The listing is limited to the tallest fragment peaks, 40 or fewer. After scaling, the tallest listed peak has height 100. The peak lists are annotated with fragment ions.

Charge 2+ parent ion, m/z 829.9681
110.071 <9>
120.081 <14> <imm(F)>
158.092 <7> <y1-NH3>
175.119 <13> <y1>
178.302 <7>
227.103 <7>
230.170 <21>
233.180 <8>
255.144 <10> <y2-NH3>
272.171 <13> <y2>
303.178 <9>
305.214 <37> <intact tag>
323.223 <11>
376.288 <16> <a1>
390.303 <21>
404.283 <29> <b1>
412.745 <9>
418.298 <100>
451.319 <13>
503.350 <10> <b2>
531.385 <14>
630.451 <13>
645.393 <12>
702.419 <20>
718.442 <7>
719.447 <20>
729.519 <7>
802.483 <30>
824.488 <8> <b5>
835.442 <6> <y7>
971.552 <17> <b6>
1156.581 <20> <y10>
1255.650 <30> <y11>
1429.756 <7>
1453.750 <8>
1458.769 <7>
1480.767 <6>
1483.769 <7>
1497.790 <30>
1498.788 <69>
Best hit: (+304.21)-VVYSAFLMATPR
Posterior probability: 99%
PTMs: a TMTpro tag on the N-terminus
Calculated monoisotopic mass: 1657.9186 Da
Precursor mass error: +1.8 ppm
Protein's organism: Mus musculus
Order taken from the database: Y3-A5, L7-T10

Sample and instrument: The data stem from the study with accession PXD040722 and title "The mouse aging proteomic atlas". The sample was sourced from Mus musculus. Experimental condition: strain: C57BL/6J; genotype: wild type; mixed in run: ages 6, 15, 24 and 30 months. Digestion was done with trypsin. Source instrument: Orbitrap Fusion Lumos.